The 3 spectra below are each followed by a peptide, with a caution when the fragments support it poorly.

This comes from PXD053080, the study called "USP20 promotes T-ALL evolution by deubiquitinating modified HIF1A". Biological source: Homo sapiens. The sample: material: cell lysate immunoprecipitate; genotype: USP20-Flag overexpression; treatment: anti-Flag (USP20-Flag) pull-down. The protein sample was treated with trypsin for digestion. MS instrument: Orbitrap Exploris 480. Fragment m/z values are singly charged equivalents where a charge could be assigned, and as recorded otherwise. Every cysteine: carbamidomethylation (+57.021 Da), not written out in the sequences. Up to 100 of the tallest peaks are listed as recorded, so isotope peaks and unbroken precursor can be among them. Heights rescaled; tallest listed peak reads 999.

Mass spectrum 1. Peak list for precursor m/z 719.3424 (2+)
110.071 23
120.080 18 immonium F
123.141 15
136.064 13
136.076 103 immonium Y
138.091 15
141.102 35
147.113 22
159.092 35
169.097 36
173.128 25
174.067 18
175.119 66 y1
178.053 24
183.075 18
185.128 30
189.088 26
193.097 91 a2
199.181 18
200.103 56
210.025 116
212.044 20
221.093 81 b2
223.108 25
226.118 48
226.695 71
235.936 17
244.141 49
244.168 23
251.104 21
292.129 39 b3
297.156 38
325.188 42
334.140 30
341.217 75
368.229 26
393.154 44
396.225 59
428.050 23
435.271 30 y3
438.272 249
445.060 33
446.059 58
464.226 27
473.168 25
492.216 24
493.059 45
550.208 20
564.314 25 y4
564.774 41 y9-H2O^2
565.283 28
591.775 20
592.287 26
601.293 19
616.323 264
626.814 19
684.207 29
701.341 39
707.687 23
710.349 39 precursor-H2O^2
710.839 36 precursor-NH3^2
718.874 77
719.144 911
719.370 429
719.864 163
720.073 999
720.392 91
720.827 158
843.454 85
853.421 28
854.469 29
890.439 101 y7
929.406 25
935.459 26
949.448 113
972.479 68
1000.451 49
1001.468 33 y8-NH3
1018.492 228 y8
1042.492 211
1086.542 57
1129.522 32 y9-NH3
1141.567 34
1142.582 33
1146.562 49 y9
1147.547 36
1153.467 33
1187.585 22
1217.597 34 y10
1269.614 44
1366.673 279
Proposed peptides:
- GYAQQD(-18.01)TQEFLR (prob. 45%)
- GYAQQDT(-18.01)QEFLR (prob. 40%)
- something unlisted (prob. 15%)
The fragments leave the site open.
Protein's organism: Homo sapiens

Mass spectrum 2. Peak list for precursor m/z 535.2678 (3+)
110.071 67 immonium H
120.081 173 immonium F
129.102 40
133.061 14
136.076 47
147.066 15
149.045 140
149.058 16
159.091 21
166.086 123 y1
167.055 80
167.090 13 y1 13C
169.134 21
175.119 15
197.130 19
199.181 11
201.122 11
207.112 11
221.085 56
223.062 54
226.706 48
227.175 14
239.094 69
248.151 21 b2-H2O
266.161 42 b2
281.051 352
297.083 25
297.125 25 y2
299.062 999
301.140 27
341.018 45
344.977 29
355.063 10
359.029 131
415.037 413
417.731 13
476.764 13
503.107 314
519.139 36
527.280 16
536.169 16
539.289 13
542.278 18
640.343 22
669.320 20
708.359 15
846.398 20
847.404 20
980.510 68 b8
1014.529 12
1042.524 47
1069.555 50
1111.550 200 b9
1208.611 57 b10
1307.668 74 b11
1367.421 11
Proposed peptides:
- HKPFVSHFMPVMF (prob. 99%)
Mass error: -1.5 ppm; Bond coverage: 6 of 12; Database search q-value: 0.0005; Protein's organism: Homo sapiens

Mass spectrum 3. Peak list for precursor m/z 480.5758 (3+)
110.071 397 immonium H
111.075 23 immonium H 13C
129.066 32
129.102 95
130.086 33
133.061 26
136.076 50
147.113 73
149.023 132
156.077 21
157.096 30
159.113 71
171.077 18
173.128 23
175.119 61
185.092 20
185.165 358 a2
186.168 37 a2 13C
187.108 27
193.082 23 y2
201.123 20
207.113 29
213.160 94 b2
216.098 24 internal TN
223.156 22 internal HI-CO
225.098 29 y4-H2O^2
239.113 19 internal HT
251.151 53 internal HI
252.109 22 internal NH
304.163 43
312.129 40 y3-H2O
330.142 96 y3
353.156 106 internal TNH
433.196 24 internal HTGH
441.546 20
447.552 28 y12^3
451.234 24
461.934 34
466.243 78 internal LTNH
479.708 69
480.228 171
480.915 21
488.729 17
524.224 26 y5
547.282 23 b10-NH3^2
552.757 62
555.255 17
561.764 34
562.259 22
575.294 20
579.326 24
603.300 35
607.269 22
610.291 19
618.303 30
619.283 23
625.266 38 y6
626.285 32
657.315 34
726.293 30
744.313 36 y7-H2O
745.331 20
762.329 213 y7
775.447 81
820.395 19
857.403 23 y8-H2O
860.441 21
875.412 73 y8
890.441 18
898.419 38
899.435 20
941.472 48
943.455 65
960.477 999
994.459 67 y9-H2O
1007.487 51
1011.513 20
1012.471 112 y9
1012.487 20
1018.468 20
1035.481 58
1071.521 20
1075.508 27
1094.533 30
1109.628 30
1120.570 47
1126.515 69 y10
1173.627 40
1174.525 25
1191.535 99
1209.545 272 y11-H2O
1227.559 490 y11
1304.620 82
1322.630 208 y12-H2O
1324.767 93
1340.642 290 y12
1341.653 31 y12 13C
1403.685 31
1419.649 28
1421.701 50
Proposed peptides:
- VLTNHIHTGHHSS (prob. 99%)
Mass error: -0.7 ppm; Bond coverage: 10 of 12; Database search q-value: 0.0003; Protein's organism: Homo sapiens